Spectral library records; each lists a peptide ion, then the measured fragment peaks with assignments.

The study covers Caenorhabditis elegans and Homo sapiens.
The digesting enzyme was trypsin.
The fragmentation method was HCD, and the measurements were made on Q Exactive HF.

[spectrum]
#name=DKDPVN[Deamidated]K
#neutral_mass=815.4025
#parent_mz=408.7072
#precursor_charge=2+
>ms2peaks
mz:588.337 intensity:2
mz:573.288 intensity:4 id:y5
mz:555.280 intensity:2 id:b5
mz:460.241 intensity:4
mz:458.263 intensity:14 id:y4
mz:457.277 intensity:10
mz:456.209 intensity:2 id:b4
mz:440.251 intensity:2 id:y4-H2O
mz:361.208 intensity:5 id:y3
mz:359.155 intensity:17 id:b3
mz:345.179 intensity:5
mz:342.131 intensity:3 id:b3-NH3
mz:341.145 intensity:7 id:b3-H2O
mz:324.120 intensity:2
mz:313.153 intensity:2
mz:312.154 intensity:8 id:int(DPV)
mz:303.668 intensity:2
mz:303.631 intensity:2
mz:294.181 intensity:7
mz:294.146 intensity:6
mz:272.125 intensity:6
mz:262.139 intensity:36 id:y2
mz:261.154 intensity:8
mz:254.114 intensity:3
mz:248.159 intensity:5
mz:245.111 intensity:6 id:y2-NH3
mz:244.128 intensity:19 id:b2
mz:243.144 intensity:2
mz:240.134 intensity:2
mz:235.108 intensity:3
mz:230.149 intensity:3
mz:229.117 intensity:2
mz:227.102 intensity:5 id:b2-NH3
mz:226.118 intensity:28 id:b2-H2O
mz:216.135 intensity:2 id:a2
mz:215.139 intensity:2
mz:213.087 intensity:4 id:int(DP)
mz:209.091 intensity:14
mz:201.124 intensity:3
mz:199.106 intensity:5
mz:198.123 intensity:6
mz:197.128 intensity:7 id:int(PV)
mz:185.093 intensity:2 id:int(DP-CO)
mz:184.108 intensity:5
mz:182.043 intensity:2
mz:175.119 intensity:3
mz:175.071 intensity:2
mz:169.133 intensity:5 id:int(PV-CO)
mz:166.053 intensity:2
mz:152.070 intensity:2
mz:147.112 intensity:38 id:y1
mz:139.086 intensity:4
mz:136.076 intensity:3
mz:130.086 intensity:20 id:y1-NH3
mz:129.102 intensity:100 id:y1-H2O
mz:120.081 intensity:2
mz:110.071 intensity:5
mz:101.107 intensity:5 id:immonium K
mz:88.039 intensity:9 id:a1
mz:87.055 intensity:2
mz:86.096 intensity:3
mz:84.081 intensity:44 id:immonium K-NH3
mz:72.081 intensity:34 id:immonium V
mz:70.065 intensity:11 id:immonium P
Match probability: 0.95

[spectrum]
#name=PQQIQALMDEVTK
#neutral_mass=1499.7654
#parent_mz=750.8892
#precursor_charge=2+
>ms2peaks
mz:1316.551 intensity:8
mz:1275.657 intensity:15 id:y11
mz:1258.635 intensity:9 id:y11-NH3
mz:1153.482 intensity:9
mz:1147.601 intensity:18 id:y10
mz:1034.520 intensity:17 id:y9
mz:1018.481 intensity:6
mz:1017.490 intensity:16 id:y9-NH3
mz:906.456 intensity:26 id:y8
mz:835.422 intensity:14 id:y7
mz:723.347 intensity:8
mz:722.332 intensity:18 id:y6
mz:666.356 intensity:6 id:b6
mz:649.330 intensity:6 id:b6-NH3
mz:595.321 intensity:7 id:b5
mz:591.295 intensity:12 id:y5
mz:537.307 intensity:5
mz:476.272 intensity:17 id:y4
mz:469.189 intensity:6
mz:467.262 intensity:17 id:b4
mz:439.267 intensity:5 id:a4
mz:424.216 intensity:10
mz:376.115 intensity:5 id:int(MDE)
mz:354.177 intensity:71 id:b3
mz:353.181 intensity:9
mz:347.229 intensity:10 id:y3
mz:344.142 intensity:5 id:int(DEV)
mz:337.151 intensity:6 id:b3-NH3
mz:326.182 intensity:6 id:a3
mz:313.186 intensity:6 id:int(IQA)
mz:303.667 intensity:14
mz:272.171 intensity:67
mz:257.124 intensity:8 id:int(QQ)
mz:248.160 intensity:32 id:y2
mz:243.146 intensity:5
mz:242.149 intensity:8 id:int(QI)
mz:240.097 intensity:6
mz:239.114 intensity:5
mz:234.108 intensity:5
mz:230.151 intensity:5 id:y2-H2O
mz:229.117 intensity:5 id:int(EV)
mz:227.100 intensity:7
mz:226.118 intensity:100 id:b2
mz:225.123 intensity:5
mz:201.123 intensity:10 id:int(VT)
mz:198.123 intensity:19 id:a2
mz:197.128 intensity:5
mz:185.127 intensity:13 id:int(AL)
mz:181.097 intensity:5
mz:175.118 intensity:13
mz:173.128 intensity:5 id:int(VT-CO)
mz:159.091 intensity:5
mz:157.133 intensity:26 id:int(AL-CO)
mz:147.113 intensity:30 id:y1
mz:147.076 intensity:8
mz:136.086 intensity:6
mz:136.075 intensity:43
mz:130.086 intensity:12 id:y1-NH3
mz:130.050 intensity:5
mz:129.102 intensity:31 id:y1-H2O
mz:129.066 intensity:6
mz:120.080 intensity:23
mz:115.086 intensity:33
mz:110.071 intensity:13
Match probability: 0.99